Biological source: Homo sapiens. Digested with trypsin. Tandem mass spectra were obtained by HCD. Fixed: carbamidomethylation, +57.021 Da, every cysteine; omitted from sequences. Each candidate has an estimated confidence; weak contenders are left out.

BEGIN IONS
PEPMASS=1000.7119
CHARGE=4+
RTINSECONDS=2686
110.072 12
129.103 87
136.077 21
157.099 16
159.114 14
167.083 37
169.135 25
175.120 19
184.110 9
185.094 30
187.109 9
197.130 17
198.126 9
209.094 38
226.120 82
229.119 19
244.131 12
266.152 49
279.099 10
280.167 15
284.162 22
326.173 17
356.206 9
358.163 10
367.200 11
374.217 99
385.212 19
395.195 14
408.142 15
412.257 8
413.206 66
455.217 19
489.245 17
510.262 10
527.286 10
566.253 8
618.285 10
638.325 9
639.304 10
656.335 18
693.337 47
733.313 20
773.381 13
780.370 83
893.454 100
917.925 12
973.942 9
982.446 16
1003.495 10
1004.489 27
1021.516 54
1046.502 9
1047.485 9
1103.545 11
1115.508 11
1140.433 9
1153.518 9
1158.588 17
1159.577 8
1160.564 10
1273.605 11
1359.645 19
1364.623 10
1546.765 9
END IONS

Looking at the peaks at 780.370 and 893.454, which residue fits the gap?
The match is leucine or isoleucine (L/I): gap 113.084, residue mass 113.084.

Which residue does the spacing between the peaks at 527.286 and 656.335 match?
Peak-to-peak difference 129.049; matches glutamate (E), residue mass 129.043.

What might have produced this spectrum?
DKPSVEPVEEYDYEDLKESSN[Deamidated]SVSNHQLSGFDQAR (prob. 95%)

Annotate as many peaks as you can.
110.072 -> imm H; 136.077 -> imm Y; 157.099 -> internal-PS-CO; 159.114 -> internal-SV-CO; 167.083 -> internal-PS-H2O; 169.135 -> internal-PV-CO; 175.120 -> y1; 185.094 -> internal-PS; 187.109 -> internal-SV; 197.130 -> internal-PV; 226.120 -> b2-H2O; 229.119 -> internal-VE; 244.131 -> b2; 266.152 -> internal-PSV-H2O; 279.099 -> internal-YD; 284.162 -> internal-PSV; 326.173 -> internal-VEP; 356.206 -> y3-H2O; 358.163 -> internal-VEE; 374.217 -> y3; 408.142 -> internal-EYD; 412.257 -> internal-KPSV; 413.206 -> internal-PSVE; 455.217 -> internal-EPVE; 489.245 -> y4; 510.262 -> b5-NH3; 527.286 -> b5; 618.285 -> internal-PVEEY; 638.325 -> b6-H2O; 639.304 -> b6-NH3; 656.335 -> b6; 693.337 -> y6; 733.313 -> internal-PVEEYD; 773.381 -> y14²⁺; 780.370 -> y7; 893.454 -> y8; 917.925 -> y17²⁺; 973.942 -> y18-NH3²⁺; 982.446 -> y18²⁺; 1003.495 -> y9-H2O; 1004.489 -> y9-NH3; 1021.516 -> y9; 1046.502 -> y19²⁺; 1115.508 -> y29³⁺; 1273.605 -> b11; 1359.645 -> y12; 1364.623 -> b24²⁺

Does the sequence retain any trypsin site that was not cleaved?
1 skipped, after K17.

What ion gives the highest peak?
m/z 893.454 corresponds to y8, i.e. the last 8 residues (LSGFDQAR), charge 1+.

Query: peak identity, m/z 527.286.
The peak at m/z 527.286 belongs to b5, i.e. the first 5 residues (DKPSV), charge 1+.